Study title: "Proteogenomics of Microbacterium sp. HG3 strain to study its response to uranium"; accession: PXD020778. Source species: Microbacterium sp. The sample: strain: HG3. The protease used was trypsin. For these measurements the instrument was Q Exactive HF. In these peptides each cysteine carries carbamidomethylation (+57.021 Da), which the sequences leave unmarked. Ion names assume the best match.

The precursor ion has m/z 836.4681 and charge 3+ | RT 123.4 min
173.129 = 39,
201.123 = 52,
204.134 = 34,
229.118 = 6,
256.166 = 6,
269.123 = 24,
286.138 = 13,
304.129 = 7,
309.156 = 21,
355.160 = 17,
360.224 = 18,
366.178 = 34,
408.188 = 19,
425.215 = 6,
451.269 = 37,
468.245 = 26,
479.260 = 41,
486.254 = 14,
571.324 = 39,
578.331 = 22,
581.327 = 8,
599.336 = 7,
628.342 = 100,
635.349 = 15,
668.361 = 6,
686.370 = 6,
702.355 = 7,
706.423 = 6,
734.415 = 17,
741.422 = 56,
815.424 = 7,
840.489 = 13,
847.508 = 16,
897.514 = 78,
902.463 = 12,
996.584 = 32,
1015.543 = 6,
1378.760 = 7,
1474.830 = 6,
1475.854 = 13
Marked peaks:
204.134  y2
360.224  y4
571.324  y6
628.342  y7
741.422  y8
840.489  y9
897.514  y10
996.584  y11
1474.830  y16
201.123  b2
486.254  b5
599.336  b6
686.370  b7
468.245  b5-18
581.327  b6-18
668.361  b7-18
815.424  b8-18
902.463  b9-18
1015.543  b10-18
173.129  a2
229.118  int(ID)
256.166  int(VGV)
269.123  int(PNG)
286.138  int(IDG)
309.156  int(PPN)
366.178  int(PPNG)
425.215  int(PNGVG)
479.260  int(PPNGI)
578.331  int(PPNGIV)
Candidate peptides:
1. SLIDGLSFSLPPNGIVGVIGPNGVGK - confident
Mods: none | Calculated monoisotopic mass: 2506.3795 Da | Precursor mass error: +1.2 ppm | Matched intensity: 82% | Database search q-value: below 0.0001 | Measured neutral mass: 2506.382 Da